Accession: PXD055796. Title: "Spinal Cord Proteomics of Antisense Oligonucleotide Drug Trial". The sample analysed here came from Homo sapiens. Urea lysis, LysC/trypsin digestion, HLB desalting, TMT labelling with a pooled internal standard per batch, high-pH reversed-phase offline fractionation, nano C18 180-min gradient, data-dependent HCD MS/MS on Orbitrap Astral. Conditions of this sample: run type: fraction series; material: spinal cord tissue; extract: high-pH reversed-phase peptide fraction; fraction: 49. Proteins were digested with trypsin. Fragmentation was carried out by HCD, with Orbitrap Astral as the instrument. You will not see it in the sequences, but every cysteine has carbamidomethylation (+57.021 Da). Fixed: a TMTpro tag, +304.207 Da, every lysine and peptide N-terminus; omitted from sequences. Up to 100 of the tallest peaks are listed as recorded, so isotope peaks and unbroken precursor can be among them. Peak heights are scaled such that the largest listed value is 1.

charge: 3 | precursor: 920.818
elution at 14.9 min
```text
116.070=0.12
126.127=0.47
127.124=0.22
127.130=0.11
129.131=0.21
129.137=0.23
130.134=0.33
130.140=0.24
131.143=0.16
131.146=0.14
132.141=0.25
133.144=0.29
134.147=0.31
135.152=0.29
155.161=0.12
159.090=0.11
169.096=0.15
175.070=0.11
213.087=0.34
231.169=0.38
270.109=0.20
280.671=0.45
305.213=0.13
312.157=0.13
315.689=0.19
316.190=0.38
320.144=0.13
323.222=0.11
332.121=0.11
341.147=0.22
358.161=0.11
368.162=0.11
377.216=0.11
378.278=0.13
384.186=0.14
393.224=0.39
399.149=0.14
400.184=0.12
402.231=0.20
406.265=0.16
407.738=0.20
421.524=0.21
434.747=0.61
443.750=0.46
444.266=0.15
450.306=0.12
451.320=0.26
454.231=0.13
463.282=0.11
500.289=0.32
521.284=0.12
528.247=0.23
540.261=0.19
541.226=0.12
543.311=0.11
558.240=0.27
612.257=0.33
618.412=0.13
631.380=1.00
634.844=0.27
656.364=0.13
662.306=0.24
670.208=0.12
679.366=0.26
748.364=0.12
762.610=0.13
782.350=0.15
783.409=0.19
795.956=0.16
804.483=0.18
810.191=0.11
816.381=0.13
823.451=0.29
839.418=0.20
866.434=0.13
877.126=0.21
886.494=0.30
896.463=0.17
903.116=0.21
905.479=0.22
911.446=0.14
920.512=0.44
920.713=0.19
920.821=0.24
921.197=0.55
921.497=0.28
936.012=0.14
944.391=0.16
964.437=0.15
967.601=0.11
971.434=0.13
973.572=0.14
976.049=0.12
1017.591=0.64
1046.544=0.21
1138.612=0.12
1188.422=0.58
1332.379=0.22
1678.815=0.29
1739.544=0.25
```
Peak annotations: 631.380 (b4), 1017.591 (b8), 126.127 (reporter), 231.169 (y2), 130.134 (reporter), 134.147 (reporter), 886.494 (b7-18), 135.152 (reporter), 133.144 (reporter), 132.141 (reporter), 130.140 (reporter), 920.821 (p^3), 129.137 (reporter), 127.124 (reporter), 129.131 (reporter), 131.143 (reporter), 406.265 (b1), 131.146 (reporter), 305.213 (cleaved tag), 463.282 (b2), 127.130 (reporter)
Proposed peptide: TGPAATTLPDGAAAESLVESSEVAVI - tentative, 60%
Measured neutral mass: 2759.432 Da